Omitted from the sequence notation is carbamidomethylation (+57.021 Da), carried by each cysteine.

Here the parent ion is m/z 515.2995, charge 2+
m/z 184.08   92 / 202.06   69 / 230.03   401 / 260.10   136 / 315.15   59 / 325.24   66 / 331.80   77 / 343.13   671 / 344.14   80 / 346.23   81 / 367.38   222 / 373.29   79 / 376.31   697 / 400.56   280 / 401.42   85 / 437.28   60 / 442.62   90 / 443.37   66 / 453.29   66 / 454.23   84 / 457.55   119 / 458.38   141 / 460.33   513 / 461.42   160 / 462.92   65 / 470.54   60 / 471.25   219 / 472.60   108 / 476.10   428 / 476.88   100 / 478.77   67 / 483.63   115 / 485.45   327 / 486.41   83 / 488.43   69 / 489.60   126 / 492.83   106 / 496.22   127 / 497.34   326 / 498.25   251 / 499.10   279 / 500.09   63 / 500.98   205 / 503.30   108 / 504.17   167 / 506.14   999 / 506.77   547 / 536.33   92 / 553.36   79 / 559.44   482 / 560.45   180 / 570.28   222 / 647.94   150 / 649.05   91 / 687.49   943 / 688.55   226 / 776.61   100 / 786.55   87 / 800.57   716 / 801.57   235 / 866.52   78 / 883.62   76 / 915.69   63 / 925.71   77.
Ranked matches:
1. NDLQVSLLK: 0.99
Modified residues: none
Mass error: -2.1 ppm
Intensity explained: 53%
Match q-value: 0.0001
Protein: C2 domain-containing protein (Tb04.29M18.770, Q583I5)
Position in protein: 146-154
Species: Trypanosoma brucei
Residues whose order the peaks leave open: none
Marked peaks: a2 at 202.06, b2 at 230.03, y2 at 260.10, a3 at 315.15, b3-H2O at 325.24, b3 at 343.13, y3 at 373.29, b4-H2O at 453.29, b4-NH3 at 454.23, y8^2 at 458.38, y4 at 460.33, y4 iso1 at 461.42, b4 at 471.25, precursor-H2O^2 at 506.14, b5-NH3 at 553.36, y5 at 559.44, y5 iso1 at 560.45, b5 at 570.28, y6 at 687.49, y6 iso1 at 688.55, y7 at 800.57, y7 iso1 at 801.57, b8-NH3 at 866.52, b8 at 883.62, y8 at 915.69

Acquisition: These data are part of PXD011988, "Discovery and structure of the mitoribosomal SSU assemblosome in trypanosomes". In terms of species, the sample is from Trypanosoma brucei brucei TREU927. Sample conditions: strain: TREU927; material: affinity-purified mitoribosomal small subunit assembly intermediate. The proteins underwent trypsin digestion. Measurements were performed with LTQ Orbitrap Elite as the instrument. Expect fragment mass errors of up to 0.5 m/z.